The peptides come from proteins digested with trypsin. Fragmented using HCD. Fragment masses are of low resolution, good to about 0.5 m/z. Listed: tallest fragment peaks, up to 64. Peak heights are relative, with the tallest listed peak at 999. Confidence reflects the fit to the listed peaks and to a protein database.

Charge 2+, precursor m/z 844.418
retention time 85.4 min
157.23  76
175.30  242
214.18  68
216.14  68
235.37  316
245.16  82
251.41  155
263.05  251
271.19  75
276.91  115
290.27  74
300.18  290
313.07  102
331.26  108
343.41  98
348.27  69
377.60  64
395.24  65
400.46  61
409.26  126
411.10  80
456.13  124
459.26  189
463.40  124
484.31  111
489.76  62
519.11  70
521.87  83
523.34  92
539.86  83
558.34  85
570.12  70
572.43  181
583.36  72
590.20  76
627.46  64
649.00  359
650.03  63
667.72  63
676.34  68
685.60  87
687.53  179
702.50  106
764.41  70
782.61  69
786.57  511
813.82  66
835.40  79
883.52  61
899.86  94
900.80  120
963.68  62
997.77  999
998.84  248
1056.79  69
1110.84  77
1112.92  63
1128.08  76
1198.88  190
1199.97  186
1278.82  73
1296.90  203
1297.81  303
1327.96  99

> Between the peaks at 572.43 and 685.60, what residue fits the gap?
The step is 113.17; leucine or isoleucine (L/I) has residue mass 113.08 and matches it.

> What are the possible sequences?
- DFEPSDPSQIIQGVR (99%)

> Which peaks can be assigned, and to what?
175.30: y1 | 331.26: y3 | 459.26: y4 | 572.43: y5 | 685.60: y6 | 813.82: y7 | 900.80: y8 | 997.77: y9 | 1112.92: y10 | 1296.90: y12 | 649.00: y12^2+ | 263.05: b2 | 157.23: y1-H2O | 667.72: y6-H2O | 883.52: y8-NH3 | 1278.82: y12-H2O | 245.16: b2-H2O | 558.34: b5-H2O | 235.37: a2 | 998.84: y9 13C

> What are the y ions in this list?
y1, y3, y4, y5, y6, y7, y8, y9, y10 and y12.

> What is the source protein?
Membrane lipoprotein (DR_2070, Q9RSQ4), residues 72 to 86.

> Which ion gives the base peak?
Assignment for m/z 997.77: y9, i.e. the last 9 residues (PSQIIQGVR), charge 1+.